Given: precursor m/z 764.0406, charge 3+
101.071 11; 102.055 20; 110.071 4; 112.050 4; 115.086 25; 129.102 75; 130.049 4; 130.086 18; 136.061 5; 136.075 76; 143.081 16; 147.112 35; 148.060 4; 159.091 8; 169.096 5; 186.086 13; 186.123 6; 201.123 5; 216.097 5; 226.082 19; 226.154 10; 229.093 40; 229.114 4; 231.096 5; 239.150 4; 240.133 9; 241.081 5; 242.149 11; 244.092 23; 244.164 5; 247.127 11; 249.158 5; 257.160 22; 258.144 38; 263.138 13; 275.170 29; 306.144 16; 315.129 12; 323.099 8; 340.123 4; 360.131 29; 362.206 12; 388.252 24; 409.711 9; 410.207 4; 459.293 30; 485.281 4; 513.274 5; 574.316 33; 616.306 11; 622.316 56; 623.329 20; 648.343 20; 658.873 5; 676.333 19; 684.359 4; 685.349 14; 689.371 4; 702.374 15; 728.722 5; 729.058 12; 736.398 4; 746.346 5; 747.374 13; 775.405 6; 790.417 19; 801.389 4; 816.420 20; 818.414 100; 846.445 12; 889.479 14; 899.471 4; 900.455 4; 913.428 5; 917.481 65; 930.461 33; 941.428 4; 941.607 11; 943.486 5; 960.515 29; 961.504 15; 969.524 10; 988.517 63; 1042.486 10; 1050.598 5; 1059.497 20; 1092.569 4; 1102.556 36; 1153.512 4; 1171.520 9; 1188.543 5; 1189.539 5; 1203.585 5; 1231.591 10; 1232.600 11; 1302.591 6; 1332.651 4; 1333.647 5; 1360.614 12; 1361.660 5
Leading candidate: AAYIRNEVANEENNQDALQK (confidence 99%)
Mods: none
Calculated monoisotopic mass: 2289.0986 Da
Precursor error: +0.6 ppm
Explained intensity: 69%
Backbone bonds with an ion: 16 of 19
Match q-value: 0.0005
Precursor neutral mass: 2289.100 Da
Labelled peaks:
mz,ion
101.071,immonium Q
102.055,immonium E
115.086,a2
129.102,y1-H2O
130.086,y1-NH3
136.075,immonium Y
143.081,b2
147.112,y1
186.086,internal AN
216.097,internal NE-CO
226.082,internal NE-H2O
229.093,internal NN
242.149,internal LQ
244.092,internal NE
257.160,y2-H2O
258.144,y2-NH3
275.170,y2
306.144,b3
315.129,internal ANE
388.252,y3
409.711,b7++
459.293,y4
513.274,internal IRNE
574.316,y5
616.306,b11++
684.359,y6-H2O
685.349,y6-NH3
689.371,b6
702.374,y6
790.417,a7
816.420,y7
818.414,b7
899.471,b8-H2O
900.455,b8-NH3
913.428,y8-NH3
917.481,b8
930.461,y8
988.517,b9
1042.486,y9-NH3
1059.497,y9
1102.556,b10
1171.520,y10-NH3
1188.543,y10
1189.539,y10 13C
1231.591,b11
1232.600,b11 13C
1302.591,y11

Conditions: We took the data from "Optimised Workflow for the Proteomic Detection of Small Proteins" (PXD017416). Organism(s): Bacillus subtilis subsp. subtilis str. 168. The enzyme used for digestion was trypsin. Ion dissociation was performed by HCD.